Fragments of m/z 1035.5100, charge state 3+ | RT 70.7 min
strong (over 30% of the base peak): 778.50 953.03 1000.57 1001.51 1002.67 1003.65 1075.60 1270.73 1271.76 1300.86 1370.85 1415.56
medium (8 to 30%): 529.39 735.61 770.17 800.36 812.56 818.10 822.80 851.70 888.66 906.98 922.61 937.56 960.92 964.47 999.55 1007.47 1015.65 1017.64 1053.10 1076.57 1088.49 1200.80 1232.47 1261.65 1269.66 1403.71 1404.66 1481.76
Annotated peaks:
b23++ 1300.86
b8 1075.60
b25-H2O++ 1370.85
b26++ 1415.56
b5 778.50
y16++ 812.56
y18++ 922.61
b8 M+1 1076.57
b14++ 851.70
y14 1403.71
b12 1481.76
y14 M+1 1404.66
y20++ 1015.65
b10 1261.65
Peptide call: (tmtpro)-AAAM(ox)LPTVGEGYGYGPESELSQASAATR
ID confidence: 60%

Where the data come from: This sample is of Homo sapiens origin. Enzyme: trypsin. Measured on Orbitrap Eclipse (CID). Fragment masses are of low resolution, good to about 0.5 m/z.